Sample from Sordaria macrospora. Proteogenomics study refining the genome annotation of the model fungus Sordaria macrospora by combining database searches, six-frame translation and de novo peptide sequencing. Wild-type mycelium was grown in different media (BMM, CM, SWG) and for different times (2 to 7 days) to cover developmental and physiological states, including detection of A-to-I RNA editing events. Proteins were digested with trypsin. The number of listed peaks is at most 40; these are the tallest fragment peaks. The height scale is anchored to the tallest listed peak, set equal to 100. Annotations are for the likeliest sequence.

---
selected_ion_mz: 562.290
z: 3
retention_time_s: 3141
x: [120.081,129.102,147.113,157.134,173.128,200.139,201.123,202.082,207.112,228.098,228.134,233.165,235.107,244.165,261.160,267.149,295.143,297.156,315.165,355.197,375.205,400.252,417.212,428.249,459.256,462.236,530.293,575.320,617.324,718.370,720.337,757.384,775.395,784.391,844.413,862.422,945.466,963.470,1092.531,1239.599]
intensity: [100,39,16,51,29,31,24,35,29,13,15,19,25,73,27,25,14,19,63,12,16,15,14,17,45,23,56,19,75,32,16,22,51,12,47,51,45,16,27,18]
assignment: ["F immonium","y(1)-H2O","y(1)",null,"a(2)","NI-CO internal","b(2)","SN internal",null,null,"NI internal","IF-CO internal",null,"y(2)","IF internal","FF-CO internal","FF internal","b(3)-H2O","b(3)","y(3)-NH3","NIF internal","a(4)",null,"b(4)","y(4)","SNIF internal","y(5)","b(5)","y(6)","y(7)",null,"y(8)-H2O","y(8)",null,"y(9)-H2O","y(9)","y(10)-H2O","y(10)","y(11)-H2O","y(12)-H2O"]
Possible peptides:
- ISNIFFTSGTSASQPK	secure
PTMs: none
Calculated mass: 1683.8468 Da
Share of listed intensity explained: 87%
Bond coverage: 13 of 15
Source protein: AMP-dependent synthetase/ligase domain-containing protein (SMACR_06058, A0A8S8ZJX8)
Location: 262-277
Observed mass: 1683.848 Da
Order not shown by the fragments: I1-S2, S13-Q14